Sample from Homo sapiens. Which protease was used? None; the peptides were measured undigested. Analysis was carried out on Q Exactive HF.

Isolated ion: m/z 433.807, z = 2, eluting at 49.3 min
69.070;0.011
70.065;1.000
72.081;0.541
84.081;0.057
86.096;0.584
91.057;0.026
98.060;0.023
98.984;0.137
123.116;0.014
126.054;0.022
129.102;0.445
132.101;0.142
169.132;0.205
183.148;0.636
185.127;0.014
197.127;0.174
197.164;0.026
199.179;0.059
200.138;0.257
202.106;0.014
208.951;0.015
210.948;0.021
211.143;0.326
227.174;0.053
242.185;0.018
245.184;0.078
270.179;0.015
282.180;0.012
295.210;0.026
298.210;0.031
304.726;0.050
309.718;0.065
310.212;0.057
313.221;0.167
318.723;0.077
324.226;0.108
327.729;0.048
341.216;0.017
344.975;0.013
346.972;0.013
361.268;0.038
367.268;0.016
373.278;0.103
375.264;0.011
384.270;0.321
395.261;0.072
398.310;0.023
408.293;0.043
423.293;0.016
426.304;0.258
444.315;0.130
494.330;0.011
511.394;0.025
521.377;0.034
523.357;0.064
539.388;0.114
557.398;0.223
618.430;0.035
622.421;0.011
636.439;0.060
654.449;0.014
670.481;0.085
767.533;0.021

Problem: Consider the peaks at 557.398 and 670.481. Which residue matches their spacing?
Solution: The separation is 113.083, consistent with leucine or isoleucine (L/I) at residue mass 113.084.

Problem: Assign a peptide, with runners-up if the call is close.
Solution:
* VPIIAKLI (0.99)

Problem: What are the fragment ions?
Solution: 132.101 (y1), 245.184 (y2), 373.278 (y3), 444.315 (y4), 557.398 (y5), 670.481 (y6), 767.533 (y7), 384.270 (y7^2), 197.127 (b2), 310.212 (b3), 423.293 (b4), 494.330 (b5), 622.421 (b6), 227.174 (y2-H2O), 426.304 (y4-H2O), 169.132 (a2), 183.148 (internal PI-CO), 185.127 (internal IA), 200.138 (internal AK), 211.143 (internal PI), 242.185 (internal KL), 298.210 (internal IIA), 313.221 (internal IAK), 324.226 (internal PII), 395.261 (internal PIIA), 523.357 (internal PIIAK), 636.439 (internal PIIAKL), 70.065 (P immonium), 72.081 (V immonium), 84.081 (K-NH3 immonium), 86.096 (L/I immonium)